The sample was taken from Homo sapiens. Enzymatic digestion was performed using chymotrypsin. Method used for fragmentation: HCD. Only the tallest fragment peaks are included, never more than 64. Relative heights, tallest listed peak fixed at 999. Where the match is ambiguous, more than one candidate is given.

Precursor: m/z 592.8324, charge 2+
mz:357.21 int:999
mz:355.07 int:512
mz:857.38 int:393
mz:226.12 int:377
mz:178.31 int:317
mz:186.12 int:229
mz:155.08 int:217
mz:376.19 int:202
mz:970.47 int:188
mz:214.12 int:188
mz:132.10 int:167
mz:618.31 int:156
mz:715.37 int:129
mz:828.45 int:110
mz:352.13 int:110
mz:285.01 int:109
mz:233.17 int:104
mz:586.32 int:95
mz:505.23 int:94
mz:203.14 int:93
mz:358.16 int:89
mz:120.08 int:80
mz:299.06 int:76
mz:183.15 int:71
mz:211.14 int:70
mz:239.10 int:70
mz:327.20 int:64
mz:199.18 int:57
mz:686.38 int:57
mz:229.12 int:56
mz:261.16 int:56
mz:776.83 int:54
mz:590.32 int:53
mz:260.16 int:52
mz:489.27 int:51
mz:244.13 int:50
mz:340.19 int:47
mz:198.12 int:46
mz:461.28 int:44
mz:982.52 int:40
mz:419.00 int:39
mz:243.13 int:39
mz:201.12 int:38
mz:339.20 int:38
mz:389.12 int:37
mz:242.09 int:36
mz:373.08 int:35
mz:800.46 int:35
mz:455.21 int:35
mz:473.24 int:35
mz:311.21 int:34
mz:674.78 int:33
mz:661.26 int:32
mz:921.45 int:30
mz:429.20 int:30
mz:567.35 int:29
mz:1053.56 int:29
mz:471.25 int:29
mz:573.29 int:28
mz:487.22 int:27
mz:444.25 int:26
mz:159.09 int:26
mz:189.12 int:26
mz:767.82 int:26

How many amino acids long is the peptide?
11 residues long.

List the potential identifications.
FLDLEPIPGAL
Est. probability: 0.99

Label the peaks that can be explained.
y4 = 357.21; internal PGA = 226.12; b3 = 376.19; y1 = 132.10; b5 = 618.31; b6 = 715.37; b7 = 828.45; a2 = 233.17; y2 = 203.14; internal DLE = 358.16; F immonium = 120.08; b2 = 261.16; a5 = 590.32; y3 = 260.16; b4 = 489.27; internal LEP = 340.19; a4 = 461.28; b9 = 982.52; y4-18 = 339.20; a7 = 800.46; internal DLEP = 455.21; y6 = 567.35; b10 = 1053.56; internal LDLE = 471.25

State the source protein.
5'(3')-deoxyribonucleotidase, cytosolic type (NT5C, Q8TCD5), residues 71 to 81.

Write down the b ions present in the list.
b2, b3, b4, b5, b6, b7, b9 and b10.

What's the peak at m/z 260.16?
The peak at m/z 260.16 is y3: the last 3 residues (GAL), charge 1+.